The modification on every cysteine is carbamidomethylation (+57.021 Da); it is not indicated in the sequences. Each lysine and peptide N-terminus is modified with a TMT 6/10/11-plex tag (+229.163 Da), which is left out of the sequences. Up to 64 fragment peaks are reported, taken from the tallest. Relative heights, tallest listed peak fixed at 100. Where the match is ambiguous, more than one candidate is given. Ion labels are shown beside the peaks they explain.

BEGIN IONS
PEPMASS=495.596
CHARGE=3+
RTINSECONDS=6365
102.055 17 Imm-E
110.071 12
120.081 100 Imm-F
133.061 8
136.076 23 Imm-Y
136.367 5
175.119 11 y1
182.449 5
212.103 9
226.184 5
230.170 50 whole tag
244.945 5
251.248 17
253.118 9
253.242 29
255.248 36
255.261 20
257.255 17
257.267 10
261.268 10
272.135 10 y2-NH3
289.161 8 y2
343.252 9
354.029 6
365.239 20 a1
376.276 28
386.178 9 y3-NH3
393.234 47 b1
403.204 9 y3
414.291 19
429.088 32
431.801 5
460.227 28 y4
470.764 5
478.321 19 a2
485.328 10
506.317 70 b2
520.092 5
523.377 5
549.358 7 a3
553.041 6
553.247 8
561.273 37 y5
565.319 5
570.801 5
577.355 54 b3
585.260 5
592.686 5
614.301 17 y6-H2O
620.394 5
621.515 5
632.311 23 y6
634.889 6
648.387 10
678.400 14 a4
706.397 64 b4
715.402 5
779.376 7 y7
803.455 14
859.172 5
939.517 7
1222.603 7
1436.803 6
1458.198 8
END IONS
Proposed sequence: YLAEFATGNNR, probability 99%
Molecular formula: C63[13C]4H102N17[15N]O20
Matched intensity: 60%
Backbone bonds with an ion: 10 of 10
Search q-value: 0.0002
From protein: 14-3-3 protein epsilon (A0A3Q2CZL3)
Residues: 131-141

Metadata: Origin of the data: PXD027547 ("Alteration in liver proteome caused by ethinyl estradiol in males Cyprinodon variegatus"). The sample derives from Cyprinodon variegatus. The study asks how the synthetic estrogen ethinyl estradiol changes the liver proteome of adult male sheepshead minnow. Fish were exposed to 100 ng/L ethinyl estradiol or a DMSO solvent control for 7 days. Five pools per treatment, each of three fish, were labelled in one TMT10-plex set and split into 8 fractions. Recorded for this sample: run type: fraction series; material: liver; sex: male; TMT mix: 5 ethinyl estradiol 100 ng/L pools and 5 solvent control (DMSO) pools; time: 7 days exposure. Proteins were cut into peptides with trypsin. The data come from LTQ Orbitrap Elite.